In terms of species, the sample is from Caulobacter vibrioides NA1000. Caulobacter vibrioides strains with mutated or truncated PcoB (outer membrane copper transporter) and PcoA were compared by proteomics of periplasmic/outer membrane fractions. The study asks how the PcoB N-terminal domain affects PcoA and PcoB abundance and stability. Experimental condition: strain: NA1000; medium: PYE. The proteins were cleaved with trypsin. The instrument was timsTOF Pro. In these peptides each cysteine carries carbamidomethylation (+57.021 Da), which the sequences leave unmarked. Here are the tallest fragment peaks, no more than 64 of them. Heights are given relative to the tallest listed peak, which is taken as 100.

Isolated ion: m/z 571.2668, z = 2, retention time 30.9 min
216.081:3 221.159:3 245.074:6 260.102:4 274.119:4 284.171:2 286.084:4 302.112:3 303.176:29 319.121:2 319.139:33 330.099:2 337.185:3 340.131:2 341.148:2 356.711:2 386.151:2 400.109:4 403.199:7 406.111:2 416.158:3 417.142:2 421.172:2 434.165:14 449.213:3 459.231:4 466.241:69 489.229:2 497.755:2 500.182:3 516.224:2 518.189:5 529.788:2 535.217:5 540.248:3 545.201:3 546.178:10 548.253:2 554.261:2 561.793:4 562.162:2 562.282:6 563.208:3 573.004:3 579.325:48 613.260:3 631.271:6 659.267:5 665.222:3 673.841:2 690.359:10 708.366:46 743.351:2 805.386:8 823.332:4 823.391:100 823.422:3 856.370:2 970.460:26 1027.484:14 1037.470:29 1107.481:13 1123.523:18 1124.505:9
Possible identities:
1. NGFDELYGAR | confident
Molecular formula: C50H72N14O17
Share of listed intensity explained: 70%
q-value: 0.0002
Order not fixed by the main ion series: G8-R10
Ion assignments:
- int. DE, 245.074
- b3-17, 302.112
- y3, 303.176
- b3, 319.139
- b4-18, 416.158
- b4-17, 417.142
- b4, 434.165
- y4-17, 449.213
- y4, 466.241
- a5, 535.217
- b5-18, 545.201
- b5-17, 546.178
- b5, 563.208
- y5, 579.325
- b6-17, 659.267
- y6-18, 690.359
- y6, 708.366
- y7-18, 805.386
- y7, 823.391
- y8, 970.460
- y9, 1027.484